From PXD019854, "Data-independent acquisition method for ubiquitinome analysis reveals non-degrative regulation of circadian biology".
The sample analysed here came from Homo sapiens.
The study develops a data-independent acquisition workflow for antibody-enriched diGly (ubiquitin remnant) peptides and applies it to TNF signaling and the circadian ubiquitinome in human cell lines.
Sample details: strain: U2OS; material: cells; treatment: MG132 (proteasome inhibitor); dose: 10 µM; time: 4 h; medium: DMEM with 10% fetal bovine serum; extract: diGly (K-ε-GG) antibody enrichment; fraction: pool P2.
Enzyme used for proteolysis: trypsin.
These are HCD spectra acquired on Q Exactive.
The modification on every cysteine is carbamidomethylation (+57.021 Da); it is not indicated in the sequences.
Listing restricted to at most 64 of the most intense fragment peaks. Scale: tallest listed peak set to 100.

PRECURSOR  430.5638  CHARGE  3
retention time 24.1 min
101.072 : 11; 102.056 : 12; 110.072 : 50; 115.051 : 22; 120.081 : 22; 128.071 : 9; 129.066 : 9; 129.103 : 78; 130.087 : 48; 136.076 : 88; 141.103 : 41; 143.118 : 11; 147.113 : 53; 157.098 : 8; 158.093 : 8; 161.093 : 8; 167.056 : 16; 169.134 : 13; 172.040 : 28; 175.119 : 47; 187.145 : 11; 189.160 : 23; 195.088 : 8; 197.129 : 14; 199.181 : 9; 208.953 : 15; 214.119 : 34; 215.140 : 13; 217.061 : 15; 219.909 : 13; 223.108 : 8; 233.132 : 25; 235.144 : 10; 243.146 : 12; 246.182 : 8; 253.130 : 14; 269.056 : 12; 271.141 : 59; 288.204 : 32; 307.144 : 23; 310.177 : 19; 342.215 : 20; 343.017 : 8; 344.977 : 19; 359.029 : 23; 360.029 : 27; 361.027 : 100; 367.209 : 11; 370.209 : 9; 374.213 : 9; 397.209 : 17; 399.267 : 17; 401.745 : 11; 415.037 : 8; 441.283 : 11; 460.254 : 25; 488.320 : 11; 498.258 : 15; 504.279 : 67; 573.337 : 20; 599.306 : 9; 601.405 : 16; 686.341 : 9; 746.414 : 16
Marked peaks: y1-H2O = 129.103, y1-NH3 = 130.087, imm. Y = 136.076, y1 = 147.113, y2 = 310.177, b2 = 342.215, y3 = 397.209, b3 = 441.283, y4 = 498.258, y5 = 599.306, y6 = 686.341
Potential peptides:
- VK(+114.04)VYSTTSYK 99%
Modifications: a diglycine remnant of ubiquitin on K2
Elemental formula: C58H92N14O19
Monoisotopic mass: 1288.6663 Da
Precursor error: +2.5 ppm
Bonds covered: 8 of 9
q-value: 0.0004
Neutral mass: 1288.670 Da
Order not shown by the fragments: V1-K2